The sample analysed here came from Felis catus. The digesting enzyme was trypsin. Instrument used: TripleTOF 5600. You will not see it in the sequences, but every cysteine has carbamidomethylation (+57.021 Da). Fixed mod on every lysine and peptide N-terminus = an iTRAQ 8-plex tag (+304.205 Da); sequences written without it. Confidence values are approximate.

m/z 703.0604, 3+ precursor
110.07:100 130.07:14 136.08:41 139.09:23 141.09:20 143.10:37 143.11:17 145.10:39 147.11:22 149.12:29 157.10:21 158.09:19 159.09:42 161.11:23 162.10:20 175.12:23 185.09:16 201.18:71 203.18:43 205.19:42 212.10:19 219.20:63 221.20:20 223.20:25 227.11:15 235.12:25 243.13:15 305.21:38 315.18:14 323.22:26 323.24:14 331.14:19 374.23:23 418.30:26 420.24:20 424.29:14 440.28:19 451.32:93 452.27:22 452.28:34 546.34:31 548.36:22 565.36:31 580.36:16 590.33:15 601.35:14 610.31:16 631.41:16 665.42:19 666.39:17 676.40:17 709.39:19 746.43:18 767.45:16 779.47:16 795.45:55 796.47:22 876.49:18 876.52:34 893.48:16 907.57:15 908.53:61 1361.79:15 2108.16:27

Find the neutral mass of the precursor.
2106.159 Da, which is the difference m/z − 1.00728 multiplied by 3.

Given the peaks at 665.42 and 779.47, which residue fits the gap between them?
Gap 114.05: asparagine (N), residue mass 114.04.

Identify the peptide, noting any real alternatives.
1) FITEIWHPNVDK, probability 0.99

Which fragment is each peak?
{"y1+": 451.32, "y3+": 665.42, "y4+": 779.47, "y5+": 876.52, "b1+": 452.28, "b2+": 565.36, "b4+": 795.45, "b5+": 908.53, "a1+": 424.29, "imm(H)": 110.07, "imm(W)": 159.09, "whole tag": 305.21}

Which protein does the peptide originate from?
UBC core domain-containing protein (UBE2G1, A0ABI7XIA6), residues 74 to 85.

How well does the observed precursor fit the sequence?
The calculated m/z is 703.0647, so the error is -6.1 ppm.

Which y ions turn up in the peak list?
y1, y3, y4 and y5.

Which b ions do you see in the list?
b1, b2, b4 and b5.